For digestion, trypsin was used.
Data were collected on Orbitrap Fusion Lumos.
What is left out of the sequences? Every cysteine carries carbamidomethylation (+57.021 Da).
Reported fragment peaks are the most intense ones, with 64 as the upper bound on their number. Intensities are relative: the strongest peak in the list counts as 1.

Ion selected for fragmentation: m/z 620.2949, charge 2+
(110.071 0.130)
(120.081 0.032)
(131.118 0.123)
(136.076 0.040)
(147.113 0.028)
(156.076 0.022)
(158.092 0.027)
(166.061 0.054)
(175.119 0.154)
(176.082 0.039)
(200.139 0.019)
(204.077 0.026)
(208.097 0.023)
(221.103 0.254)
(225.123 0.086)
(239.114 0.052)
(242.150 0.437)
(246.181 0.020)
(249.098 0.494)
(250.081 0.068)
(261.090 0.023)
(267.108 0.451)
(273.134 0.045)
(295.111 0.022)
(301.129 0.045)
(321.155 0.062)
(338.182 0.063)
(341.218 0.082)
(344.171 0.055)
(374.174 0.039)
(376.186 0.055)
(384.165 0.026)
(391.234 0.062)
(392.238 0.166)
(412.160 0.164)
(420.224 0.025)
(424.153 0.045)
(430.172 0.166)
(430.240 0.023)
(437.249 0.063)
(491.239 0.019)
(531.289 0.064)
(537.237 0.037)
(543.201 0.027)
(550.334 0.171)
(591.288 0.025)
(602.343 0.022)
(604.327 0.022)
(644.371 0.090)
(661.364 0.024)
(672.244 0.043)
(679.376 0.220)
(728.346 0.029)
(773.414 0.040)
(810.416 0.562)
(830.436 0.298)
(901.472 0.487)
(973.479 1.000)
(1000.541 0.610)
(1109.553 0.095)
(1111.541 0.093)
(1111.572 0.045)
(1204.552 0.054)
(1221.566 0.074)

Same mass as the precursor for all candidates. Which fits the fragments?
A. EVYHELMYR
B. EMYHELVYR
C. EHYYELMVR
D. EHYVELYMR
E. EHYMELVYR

(E)

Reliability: 99%
Explained peaks:
973.479  y7
810.416  y6
249.098  b2-H2O
267.108  b2
679.376  y5
550.334  y4
430.172  b3
412.160  b3-H2O
175.119  y1
110.071  imm H
437.249  y3
338.182  y2
321.155  y2-NH3
239.114  a2
301.129  int(HY)
424.153  int(YME)
273.134  int(HY-CO)
672.244  b5-H2O
136.076  imm Y
374.174  int(MEL)
537.237  int(YMEL)
543.201  b4-H2O
158.092  y1-NH3
420.224  y3-NH3
661.364  y5-H2O
261.090  int(ME)
295.111  int(YM)